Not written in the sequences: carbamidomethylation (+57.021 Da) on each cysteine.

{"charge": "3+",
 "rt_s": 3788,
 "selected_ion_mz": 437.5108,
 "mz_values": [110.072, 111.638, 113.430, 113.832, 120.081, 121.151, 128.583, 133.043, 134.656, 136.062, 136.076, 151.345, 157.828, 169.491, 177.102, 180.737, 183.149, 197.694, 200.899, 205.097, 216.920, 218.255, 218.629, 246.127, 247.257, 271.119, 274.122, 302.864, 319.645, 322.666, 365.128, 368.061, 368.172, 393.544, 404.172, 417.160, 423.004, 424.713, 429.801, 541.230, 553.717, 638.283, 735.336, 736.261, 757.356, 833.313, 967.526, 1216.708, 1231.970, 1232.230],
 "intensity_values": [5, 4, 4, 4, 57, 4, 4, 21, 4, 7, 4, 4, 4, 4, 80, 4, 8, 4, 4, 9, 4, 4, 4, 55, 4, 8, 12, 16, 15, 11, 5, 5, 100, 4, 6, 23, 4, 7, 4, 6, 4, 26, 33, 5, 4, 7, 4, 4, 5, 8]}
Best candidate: GFCLPPHCS(+79.97)R
Confidence in the match: firm, 99%
Molecular formula: C52H80N17O17PS2
Calculated mass: 1309.5097 Da
Share of listed intensity explained: 76%
Backbone bonds with an ion: 4 of 9
Species: Homo sapiens
Neutral mass: 1309.511 Da
Peak annotations: {"y5": 736.261, "y6": 833.313, "y6++": 417.160, "y8++": 553.717, "b2": 205.097, "b3": 365.128, "y3-H3PO4": 404.172, "y4-H3PO4": 541.230, "y4-H3PO4++": 271.119, "y5-H3PO4": 638.283, "y5-H3PO4++": 319.645, "y6-H3PO4": 735.336, "y6-H3PO4++": 368.172, "y7-H3PO4++": 424.713, "a2": 177.102, "int CL-CO": 246.127, "int CL": 274.122, "H immonium": 110.072, "F immonium": 120.081, "C(cam) immonium": 133.043}

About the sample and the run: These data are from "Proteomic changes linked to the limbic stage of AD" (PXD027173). Source organism: Homo sapiens. Sample conditions: material: brain tissue, entorhinal cortex; clinical group: Alzheimer's disease (Braak stage III-IV); extract: Fe(III)-IMAC phosphopeptide enrichment. The proteins had been digested by trypsin. The fragmentation method was HCD, and the measurements were made on Q Exactive HF.